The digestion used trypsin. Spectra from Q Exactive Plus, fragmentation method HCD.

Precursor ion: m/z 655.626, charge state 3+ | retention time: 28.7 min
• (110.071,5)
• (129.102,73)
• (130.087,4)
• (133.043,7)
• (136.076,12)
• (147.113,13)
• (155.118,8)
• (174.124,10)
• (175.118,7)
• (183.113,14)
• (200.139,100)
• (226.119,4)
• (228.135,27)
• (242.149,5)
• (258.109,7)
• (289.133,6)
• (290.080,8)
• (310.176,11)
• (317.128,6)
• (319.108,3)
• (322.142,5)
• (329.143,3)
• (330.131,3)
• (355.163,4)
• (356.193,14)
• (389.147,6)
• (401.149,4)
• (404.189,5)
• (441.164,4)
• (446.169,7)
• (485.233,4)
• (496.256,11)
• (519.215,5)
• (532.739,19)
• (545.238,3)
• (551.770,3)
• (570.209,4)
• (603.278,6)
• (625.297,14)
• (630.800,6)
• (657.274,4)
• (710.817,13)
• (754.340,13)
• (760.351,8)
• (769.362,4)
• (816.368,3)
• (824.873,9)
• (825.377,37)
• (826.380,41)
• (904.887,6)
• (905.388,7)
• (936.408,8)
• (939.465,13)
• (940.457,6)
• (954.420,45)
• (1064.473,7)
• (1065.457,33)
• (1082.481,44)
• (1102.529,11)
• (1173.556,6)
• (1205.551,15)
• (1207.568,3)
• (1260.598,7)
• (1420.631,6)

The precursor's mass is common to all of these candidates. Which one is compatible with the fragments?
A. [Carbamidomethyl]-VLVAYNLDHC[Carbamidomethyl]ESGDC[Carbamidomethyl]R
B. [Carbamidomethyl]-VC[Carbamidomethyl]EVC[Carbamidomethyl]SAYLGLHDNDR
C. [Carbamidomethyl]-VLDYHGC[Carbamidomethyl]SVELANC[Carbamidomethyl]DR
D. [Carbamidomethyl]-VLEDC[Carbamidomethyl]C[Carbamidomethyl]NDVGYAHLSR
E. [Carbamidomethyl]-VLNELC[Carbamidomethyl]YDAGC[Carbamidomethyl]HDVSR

The answer is B. Matching b and y ions: 2 for A, 19 for B, 2 for C, 2 for D and 3 for E.

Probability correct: 85%
Labelled peaks: {"175.118": "y1", "404.189": "y3", "519.215": "y4", "769.362": "y6", "826.380": "y7", "939.465": "y8", "1102.529": "y9", "551.770": "y9++", "1173.556": "y10", "1260.598": "y11", "630.800": "y11++", "1420.631": "y12", "710.817": "y12++", "760.351": "y13++", "824.873": "y14++", "904.887": "y15++", "317.128": "b2", "446.169": "b3", "545.238": "b4", "129.102": "a1", "289.133": "a2", "319.108": "int(C[Carbamidomethyl]SA)", "322.142": "int(SAY)", "389.147": "int(C[Carbamidomethyl]EV)", "110.071": "Imm-H", "133.043": "Imm-C(cam)", "136.076": "Imm-Y", "905.388": "y15++ M+1"}